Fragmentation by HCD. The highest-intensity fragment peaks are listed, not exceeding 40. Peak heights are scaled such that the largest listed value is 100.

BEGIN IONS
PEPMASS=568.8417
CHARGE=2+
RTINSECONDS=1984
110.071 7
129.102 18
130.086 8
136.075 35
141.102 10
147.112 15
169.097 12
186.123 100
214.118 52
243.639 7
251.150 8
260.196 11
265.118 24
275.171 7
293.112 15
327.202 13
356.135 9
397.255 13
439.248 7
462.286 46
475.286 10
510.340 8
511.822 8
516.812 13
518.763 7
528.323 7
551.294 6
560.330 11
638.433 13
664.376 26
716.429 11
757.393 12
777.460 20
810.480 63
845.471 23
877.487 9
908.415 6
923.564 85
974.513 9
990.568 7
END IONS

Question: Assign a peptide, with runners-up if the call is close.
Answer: NVLGDKLHIK
How sure: 99%
Other contenders: -

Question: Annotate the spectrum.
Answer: 147.112 -> y1 | 260.196 -> y2 | 397.255 -> y3 | 510.340 -> y4 | 638.433 -> y5 | 810.480 -> y7 | 923.564 -> y8 | 462.286 -> y8++ | 511.822 -> y9++ | 214.118 -> b2 | 327.202 -> b3 | 877.487 -> b8 | 439.248 -> b8++ | 990.568 -> b9 | 129.102 -> y1-H2O | 130.086 -> y1-NH3 | 186.123 -> a2 | 560.330 -> prec-NH3++ | 251.150 -> internal-LH | 110.071 -> imm. H

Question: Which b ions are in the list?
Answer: b2, b3, b8 and b9.

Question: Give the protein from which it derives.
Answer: Myeloid leukemia factor 1 (MLF1, P58340), residues 250 to 259.